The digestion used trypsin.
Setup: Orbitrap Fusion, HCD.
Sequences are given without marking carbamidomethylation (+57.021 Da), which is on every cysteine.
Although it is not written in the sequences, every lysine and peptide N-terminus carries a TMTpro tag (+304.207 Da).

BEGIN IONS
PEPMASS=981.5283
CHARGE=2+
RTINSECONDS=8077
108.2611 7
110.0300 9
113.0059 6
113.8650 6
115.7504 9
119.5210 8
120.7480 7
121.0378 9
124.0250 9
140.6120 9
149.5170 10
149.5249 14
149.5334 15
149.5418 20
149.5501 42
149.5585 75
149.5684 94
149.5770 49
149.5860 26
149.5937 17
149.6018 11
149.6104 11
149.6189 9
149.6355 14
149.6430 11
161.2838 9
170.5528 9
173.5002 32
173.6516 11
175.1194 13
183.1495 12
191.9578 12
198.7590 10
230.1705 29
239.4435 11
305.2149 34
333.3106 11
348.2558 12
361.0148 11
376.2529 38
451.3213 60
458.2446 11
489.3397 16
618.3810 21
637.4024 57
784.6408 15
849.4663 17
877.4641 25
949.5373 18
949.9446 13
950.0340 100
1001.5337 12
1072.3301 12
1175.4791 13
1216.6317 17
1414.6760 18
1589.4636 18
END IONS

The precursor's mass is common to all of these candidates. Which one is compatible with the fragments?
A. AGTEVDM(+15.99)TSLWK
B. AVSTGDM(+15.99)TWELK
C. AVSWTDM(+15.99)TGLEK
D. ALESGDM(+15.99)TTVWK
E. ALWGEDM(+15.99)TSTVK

Choose D, ALESGDM(+15.99)TTVWK.

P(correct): 99%
Assignments:
305.2149	tag ion
348.2558	a1
376.2529	b1
451.3213	y1
489.3397	b2
618.3810	b3
637.4024	y2
849.4663	a6
877.4641	b6
949.5373	precursor-CH4SO++